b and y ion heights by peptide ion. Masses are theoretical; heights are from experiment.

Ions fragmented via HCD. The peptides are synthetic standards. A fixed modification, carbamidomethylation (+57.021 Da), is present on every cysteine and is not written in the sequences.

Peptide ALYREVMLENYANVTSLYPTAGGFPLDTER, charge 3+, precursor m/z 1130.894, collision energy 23
175.119 = 2 (y1)
405.209 = 7 (y3)
630.815 = 40 (y12(2+))
691.842 = 4 (b11(2+))
712.346 = 21 (y13(2+))
727.361 = 4 (b12(2+))
730.373 = 18 (y6)
732.404 = 5 (b6)
784.382 = 6 (b13(2+))
833.917 = 33 (b14(2+))
862.928 = 3 (y16(2+))
863.444 = 4 (b7)
877.441 = 4 (y7)
884.440 = 11 (b15(2+))
927.956 = 4 (b16(2+))
934.463 = 7 (y8)
976.528 = 13 (b8)
984.498 = 8 (b17(2+))
991.484 = 21 (y9)
1062.521 = 8 (y10)
1066.030 = 14 (b18(2+))
1105.571 = 9 (b9)
1163.569 = 4 (y11)
1219.614 = 4 (b10)
1260.622 = 100 (y12)
1423.685 = 24 (y13)
1453.714 = 4 (b12)
1724.849 = 3 (y16)

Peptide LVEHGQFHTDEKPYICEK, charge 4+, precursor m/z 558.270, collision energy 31
147.113 = 31 (y1)
213.160 = 63 (b2)
240.134 = 32 (b4(2+))
276.155 = 10 (y2)
342.202 = 5 (b3)
405.197 = 85 (y6(2+))
436.186 = 35 (y3)
469.244 = 11 (y7(2+))
473.891 = 13 (y11(3+))
474.565 = 3 (b12(3+))
474.738 = 13 (b8(2+))
479.261 = 9 (b4)
506.916 = 9 (b13(3+))
525.262 = 15 (b9(2+))
533.766 = 25 (y8(2+))
549.270 = 53 (y4)
561.271 = 8 (b14(3+))
582.775 = 28 (b10(2+))
584.607 = 22 (y14(3+))
591.279 = 12 (y9(2+))
630.293 = 100 (y15(3+))
641.803 = 46 (y10(2+))
647.297 = 18 (b11(2+))
652.309 = 5 (b16(3+))
664.341 = 11 (b6)
673.307 = 90 (y16(3+))
695.323 = 11 (b17(3+))
706.330 = 44 (y17(3+))
710.332 = 20 (y11(2+))
711.344 = 22 (b12(2+))
712.333 = 34 (y5)
783.867 = 11 (y12(2+))
809.386 = 100 (y6)
811.410 = 22 (b7)
876.406 = 34 (y14(2+))
944.936 = 7 (y15(2+))
1181.551 = 4 (y9)
1282.598 = 3 (y10)

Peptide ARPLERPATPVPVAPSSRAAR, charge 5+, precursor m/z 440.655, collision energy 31
175.119 = 8 (y1)
228.146 = 2 (b2)
248.809 = 1 (y7(3+))
284.166 = 1 (b5(2+))
337.861 = 18 (y10(3+))
362.217 = 3 (b6(2+))
363.877 = 1 (b10(3+))
372.709 = 12 (y7(2+))
408.228 = 27 (y8(2+))
446.262 = 7 (b8(2+))
457.762 = 22 (y9(2+))
496.785 = 92 (b9(2+))
506.288 = 100 (y10(2+))
545.312 = 2 (b10(2+))
567.325 = 1 (b5)
594.846 = 20 (b11(2+))
628.359 = 2 (b18(3+))
744.411 = 3 (y7)
815.448 = 1 (y8)

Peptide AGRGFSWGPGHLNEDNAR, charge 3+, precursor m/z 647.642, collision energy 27
175.119 = 19 (y1)
360.199 = 29 (y3)
475.226 = 9 (y4)
484.731 = 31 (y8(2+))
489.257 = 5 (b5)
555.765 = 100 (b11(2+))
561.768 = 53 (y10(2+))
590.279 = 27 (y11(2+))
604.269 = 19 (y5)
612.307 = 50 (b12(2+))
669.329 = 18 (b13(2+))
683.318 = 8 (y12(2+))
718.311 = 95 (y6)
726.834 = 11 (y13(2+))
733.850 = 17 (b14(2+))
762.368 = 22 (b7)
791.363 = 19 (b15(2+))
800.369 = 17 (y14(2+))
819.390 = 47 (b8)
828.879 = 12 (y15(2+))
831.396 = 81 (y7)
883.903 = 10 (b17(2+))
968.454 = 17 (y8)
973.464 = 37 (b10)
1025.476 = 13 (y9)
1110.523 = 10 (b11)

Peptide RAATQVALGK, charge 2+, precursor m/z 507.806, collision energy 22
147.113 = 44 (y1)
204.134 = 100 (y2)
314.182 = 21 (b6(2+))
317.218 = 48 (y3)
349.701 = 46 (b7(2+))
358.719 = 5 (y7(2+))
388.255 = 21 (y4)
394.237 = 33 (y8(2+))
406.243 = 13 (b8(2+))
434.754 = 10 (b9(2+))
528.289 = 13 (b5)
627.357 = 25 (b6)
698.394 = 59 (b7)
716.430 = 11 (y7)
787.467 = 38 (y8)
811.478 = 73 (b8)
868.500 = 30 (b9)

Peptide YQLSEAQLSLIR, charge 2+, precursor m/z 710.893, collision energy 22
175.119 = 9 (y1)
288.203 = 7 (y2)
292.129 = 100 (b2)
401.287 = 8 (y3)
405.213 = 28 (b3)
465.274 = 1 (y8(2+))
488.319 = 16 (y4)
492.245 = 6 (b4)
508.790 = 1 (y9(2+))
565.332 = 6 (y10(2+))
601.403 = 10 (y5)
621.288 = 6 (b5)
629.362 = 6 (y11(2+))
692.325 = 4 (b6)
729.462 = 12 (y6)
800.499 = 20 (y7)
820.384 = 3 (b7)
929.541 = 12 (y8)
933.468 = 5 (b8)
1016.573 = 37 (y9)
1020.500 = 2 (b9)
1129.658 = 52 (y10)
1133.584 = 1 (b10)
1246.668 = 2 (b11)
1257.716 = 1 (y11)

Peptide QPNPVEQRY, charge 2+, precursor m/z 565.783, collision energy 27
182.081 = 9 (y1)
226.119 = 6 (b2)
338.182 = 16 (y2)
340.162 = 5 (b3)
396.206 = 81 (y6(2+))
453.227 = 22 (y7(2+))
466.241 = 60 (y3)
475.246 = 23 (b8(2+))
501.754 = 11 (y8(2+))
595.283 = 100 (y4)
694.352 = 22 (y5)
791.405 = 95 (y6)
905.448 = 44 (y7)
1002.500 = 2 (y8)

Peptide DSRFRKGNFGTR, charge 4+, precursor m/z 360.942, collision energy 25
138.587 = 1 (y2(2+))
167.098 = 1 (y3(2+))
175.119 = 11 (y1)
240.632 = 9 (y4(2+))
276.167 = 31 (y2)
321.170 = 2 (b8(3+))
331.672 = 1 (b5(2+))
333.188 = 100 (y3)
361.533 = 20 (y9(3+))
370.193 = 5 (b9(3+))
395.720 = 1 (b6(2+))
413.567 = 1 (y10(3+))
424.230 = 13 (b7(2+))
442.578 = 1 (y11(3+))
468.262 = 1 (y8(2+))
480.257 = 13 (y4)
481.252 = 43 (b8(2+))
554.786 = 1 (b9(2+))

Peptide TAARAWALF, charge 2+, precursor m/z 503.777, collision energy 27
166.086 = 55 (y1)
173.092 = 5 (b2)
244.129 = 1 (b3)
279.170 = 17 (y2)
329.177 = 2 (b6(2+))
350.207 = 1 (y3)
364.696 = 12 (b7(2+))
400.230 = 3 (b4)
421.238 = 5 (b8(2+))
471.267 = 2 (b5)
536.287 = 1 (y4)
657.347 = 11 (b6)
728.384 = 100 (b7)
763.425 = 1 (y6)
834.462 = 13 (y7)
841.468 = 75 (b8)
905.499 = 2 (y8)

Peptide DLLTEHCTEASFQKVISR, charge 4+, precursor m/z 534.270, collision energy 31
175.119 = 6 (y1)
229.118 = 22 (b2)
342.202 = 3 (b3)
375.235 = 8 (y3)
439.266 = 3 (y7(2+))
474.303 = 18 (y4)
482.782 = 8 (y8(2+))
518.301 = 8 (y9(2+))
521.596 = 29 (y13(3+))
564.611 = 7 (y14(3+))
598.293 = 58 (y15(3+))
602.398 = 16 (y5)
633.346 = 7 (y11(2+))
635.988 = 100 (y16(3+))
713.361 = 14 (y12(2+))
730.457 = 8 (y6)
781.891 = 14 (y13(2+))
846.412 = 8 (y14(2+))